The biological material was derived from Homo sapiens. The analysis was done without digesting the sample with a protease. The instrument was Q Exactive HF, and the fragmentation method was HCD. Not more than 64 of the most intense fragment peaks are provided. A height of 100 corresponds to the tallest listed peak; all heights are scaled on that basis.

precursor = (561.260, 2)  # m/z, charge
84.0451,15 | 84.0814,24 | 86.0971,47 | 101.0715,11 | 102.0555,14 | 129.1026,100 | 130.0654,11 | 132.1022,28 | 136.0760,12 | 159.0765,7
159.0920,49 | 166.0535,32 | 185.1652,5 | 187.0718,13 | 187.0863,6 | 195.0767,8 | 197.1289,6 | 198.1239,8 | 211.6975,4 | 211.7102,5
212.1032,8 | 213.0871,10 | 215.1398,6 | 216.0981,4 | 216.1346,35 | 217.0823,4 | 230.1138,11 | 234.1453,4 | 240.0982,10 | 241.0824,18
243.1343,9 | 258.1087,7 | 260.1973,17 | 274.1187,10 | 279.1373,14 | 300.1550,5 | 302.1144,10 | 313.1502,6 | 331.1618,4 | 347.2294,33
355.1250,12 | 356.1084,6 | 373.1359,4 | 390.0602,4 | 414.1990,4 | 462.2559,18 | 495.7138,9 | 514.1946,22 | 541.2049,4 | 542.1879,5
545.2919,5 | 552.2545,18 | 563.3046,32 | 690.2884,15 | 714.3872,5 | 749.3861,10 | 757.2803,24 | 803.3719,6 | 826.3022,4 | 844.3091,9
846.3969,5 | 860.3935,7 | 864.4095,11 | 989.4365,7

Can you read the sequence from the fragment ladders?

Precursor neutral mass is 1120.505 Da (m/z 561.260, charge state 2+).

Stepping through the y ions from the C-terminus, beginning from water plus a proton (19.018):
y1 132.1022: +113.0844 = L/I
y2 260.1973: +128.0951 = K
y3 347.2294: +87.0321 = S
y4 462.2559: +115.0265 = D
y5 563.3046: +101.0487 = T
y6 749.3861: +186.0815 = W
y7 864.4095: +115.0234 = D
Step from the final y ion to the whole peptide (MH+): 257.10 = maybe A + W, or E + Q; order not shown

Series: b; read from: N-terminus; start: a proton (1.007):
b2 258.1087: +257.1014 = maybe A + W, or E + Q; order not shown
b3 373.1359: +115.0272 = D

Result: {257.1014}DWTDSKL, incomplete where a mass is shown. Each L may be isoleucine.

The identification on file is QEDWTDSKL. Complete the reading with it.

QE weighs 257.101, for the gap of 257.1014.
Peptide mass: 1120.504 Da (calculated).

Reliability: 99%
Fragment assignments:
E-H2O immonium	84.05
K-NH3 immonium	84.08
L/I immonium	86.10
a1+	101.07
E immonium	102.06
y1+	132.10
W immonium	159.09
internal SK-H2O	198.12
internal SK	216.13
internal TD	217.08
a2+	230.11
b2-H2O+	240.10
b2-NH3+	241.08
b2+	258.11
y2+	260.20
internal DW-CO	274.12
internal DW	302.11
internal DSK-H2O	313.15
internal DSK	331.16
y3+	347.23
b3-H2O+	355.13
b3-NH3+	356.11
b3+	373.14
y4+	462.26
b8++	495.71
b4-H2O+	541.20
b4-NH3+	542.19
y5-H2O+	545.29
precursor-H2O++	552.25
y5+	563.30
y6+	749.39
b6-H2O+	757.28
b7-H2O+	844.31
y7-H2O+	846.40
y7+	864.41